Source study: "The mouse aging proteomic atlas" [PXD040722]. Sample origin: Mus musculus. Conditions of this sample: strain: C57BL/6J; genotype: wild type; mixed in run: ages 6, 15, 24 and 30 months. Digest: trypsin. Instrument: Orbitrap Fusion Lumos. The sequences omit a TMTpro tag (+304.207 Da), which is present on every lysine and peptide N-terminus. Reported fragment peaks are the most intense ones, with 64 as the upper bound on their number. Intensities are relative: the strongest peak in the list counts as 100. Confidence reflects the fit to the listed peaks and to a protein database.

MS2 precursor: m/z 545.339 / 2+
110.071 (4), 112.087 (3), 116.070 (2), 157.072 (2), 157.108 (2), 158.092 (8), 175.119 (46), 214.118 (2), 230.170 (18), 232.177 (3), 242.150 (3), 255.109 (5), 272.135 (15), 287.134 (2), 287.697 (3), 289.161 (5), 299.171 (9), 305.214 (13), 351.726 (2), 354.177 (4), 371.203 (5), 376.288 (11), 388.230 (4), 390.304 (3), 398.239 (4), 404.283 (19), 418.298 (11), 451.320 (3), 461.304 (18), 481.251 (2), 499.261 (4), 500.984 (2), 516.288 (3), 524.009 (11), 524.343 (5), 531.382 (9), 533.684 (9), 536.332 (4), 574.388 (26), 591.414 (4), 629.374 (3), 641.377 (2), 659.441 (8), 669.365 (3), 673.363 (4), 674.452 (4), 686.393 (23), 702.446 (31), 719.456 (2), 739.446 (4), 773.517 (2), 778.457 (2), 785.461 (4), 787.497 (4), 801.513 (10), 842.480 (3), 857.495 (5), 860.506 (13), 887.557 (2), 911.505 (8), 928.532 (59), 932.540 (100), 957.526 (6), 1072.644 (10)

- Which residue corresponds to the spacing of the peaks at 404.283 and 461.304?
  The difference is 57.021, which corresponds to glycine (G), residue mass 57.021.

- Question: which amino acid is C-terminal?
  It is arginine (R).

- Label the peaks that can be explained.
  175.119 (y1 +R); 289.161 (y2 +N); 388.230 (y3 +V); 516.288 (y4 +Q); 629.374 (y5 +L); 686.393 (y6 +G); 404.283 (b1 +V); 461.304 (b2 +G); 574.388 (b3 +L); 702.446 (b4 +Q); 801.513 (b5 +V); 157.108 (y1-H2O); 158.092 (y1-NH3); 272.135 (y2-NH3); 371.203 (y3-NH3); 499.261 (y4-NH3); 669.365 (y6-NH3); 376.288 (a1); 674.452 (a4); 773.517 (a5); 536.332 (parent-H2O^2+); 299.171 (internal-GLQ); 398.239 (internal-GLQV); 112.087 (imm. R-NH3); 305.214 (cleaved tag)

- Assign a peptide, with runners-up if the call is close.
  #1 VGLQVNR (high)

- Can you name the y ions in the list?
  y1, y2, y3, y4, y5 and y6.

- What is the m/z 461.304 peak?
  m/z 461.304 is due to b2, that is, the first 2 residues (VG), charge 1+.

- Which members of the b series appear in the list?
  b1, b2, b3, b4 and b5.

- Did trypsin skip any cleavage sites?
  Count: 0.